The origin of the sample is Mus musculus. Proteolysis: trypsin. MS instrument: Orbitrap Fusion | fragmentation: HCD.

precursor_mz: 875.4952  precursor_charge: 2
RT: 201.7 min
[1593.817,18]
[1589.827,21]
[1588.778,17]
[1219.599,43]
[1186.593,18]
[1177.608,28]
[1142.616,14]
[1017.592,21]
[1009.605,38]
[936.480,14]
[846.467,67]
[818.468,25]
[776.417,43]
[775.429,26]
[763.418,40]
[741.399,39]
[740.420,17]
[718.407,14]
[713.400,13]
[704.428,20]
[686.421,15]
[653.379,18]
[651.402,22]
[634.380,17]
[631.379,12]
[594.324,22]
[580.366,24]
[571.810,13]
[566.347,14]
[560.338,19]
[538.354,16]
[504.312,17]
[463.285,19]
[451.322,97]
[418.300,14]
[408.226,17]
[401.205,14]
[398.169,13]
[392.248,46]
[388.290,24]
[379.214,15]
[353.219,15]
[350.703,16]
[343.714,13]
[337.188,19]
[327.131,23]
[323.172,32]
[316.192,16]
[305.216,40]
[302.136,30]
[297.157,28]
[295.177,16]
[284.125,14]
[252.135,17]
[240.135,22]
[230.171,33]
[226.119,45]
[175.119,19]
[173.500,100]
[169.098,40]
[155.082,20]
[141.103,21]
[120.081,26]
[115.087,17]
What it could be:
#1 (tmtpro)-TGMFPSNFIK(tmtpro) (confidence 99%)
Formula: C69[13C]14H130N14[15N]4O20S | Calculated mass: 1748.9781 Da | Precursor mass error: -1.3 ppm | Matched intensity: 19% | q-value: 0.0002 | Taxon: Mus musculus | Stretches of unproven order: T1-G2, P5-F8
Matched peaks: 120.081 (F immonium) | 305.216 (whole tag) | 451.322 (y1) | 463.285 (b2) | 594.324 (b3) | 713.400 (a4) | 741.399 (b4) | 1009.605 (y6) | 1186.593 (b8)